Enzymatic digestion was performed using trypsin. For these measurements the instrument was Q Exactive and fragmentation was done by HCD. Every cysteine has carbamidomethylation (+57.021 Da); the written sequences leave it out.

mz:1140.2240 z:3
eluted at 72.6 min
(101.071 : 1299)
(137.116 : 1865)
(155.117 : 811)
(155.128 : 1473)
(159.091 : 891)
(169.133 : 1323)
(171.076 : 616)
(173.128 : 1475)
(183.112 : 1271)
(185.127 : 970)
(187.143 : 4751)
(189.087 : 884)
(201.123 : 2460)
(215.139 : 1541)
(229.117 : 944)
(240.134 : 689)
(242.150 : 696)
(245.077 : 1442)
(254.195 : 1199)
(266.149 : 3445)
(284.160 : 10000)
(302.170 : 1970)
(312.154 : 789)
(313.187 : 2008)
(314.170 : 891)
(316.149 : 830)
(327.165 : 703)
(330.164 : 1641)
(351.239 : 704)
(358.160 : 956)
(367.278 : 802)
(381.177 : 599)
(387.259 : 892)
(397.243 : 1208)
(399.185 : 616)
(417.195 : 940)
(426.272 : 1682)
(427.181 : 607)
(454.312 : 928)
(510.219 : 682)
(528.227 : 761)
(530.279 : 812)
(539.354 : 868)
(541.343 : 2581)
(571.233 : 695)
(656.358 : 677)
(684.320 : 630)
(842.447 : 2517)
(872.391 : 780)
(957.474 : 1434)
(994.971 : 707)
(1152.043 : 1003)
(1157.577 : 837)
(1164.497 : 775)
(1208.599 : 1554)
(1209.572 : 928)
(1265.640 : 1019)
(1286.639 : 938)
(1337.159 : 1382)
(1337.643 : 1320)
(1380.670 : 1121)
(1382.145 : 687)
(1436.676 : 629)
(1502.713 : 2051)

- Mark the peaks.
  y(1) = 155.128, y(2) = 254.195, y(3) = 367.278, y(4) = 454.312, y(5) = 541.343, y(7) = 842.447, y(8) = 957.474, y(10) = 1157.577, y(11) = 1286.639, y(13) = 1502.713, y(20)(2+) = 1152.043, y(21)(2+) = 1208.599, y(24)(2+) = 1337.159, y(25)(2+) = 1380.670, b(2) = 201.123, b(3) = 302.170, b(5) = 530.279, b(25)(2+) = 1382.145, y(1)-18 = 137.116, y(26)-17(2+) = 1436.676, b(2)-18 = 183.112, b(3)-18 = 284.160, b(4)-18 = 397.243, b(9)-18 = 872.391, a(2) = 173.128, int(ST-18) = 171.076, int(TI-28) = 187.143, int(ST) = 189.087, int(TI) = 215.139, int(ID) = 229.117, int(DE) = 245.077, int(TID-18) = 312.154, int(LSD) = 316.149, int(TID) = 330.164, int(IDE) = 358.160, int(STID) = 417.195, W immonium = 159.091

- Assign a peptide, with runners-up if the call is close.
  LSTIDESGSILSDISFDK(+8)TDESLDWDSSLVK(+8) - secure

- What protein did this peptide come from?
  Rac GTPase-activating protein 1 (RACGAP1, Q9H0H5), residues 143 to 173.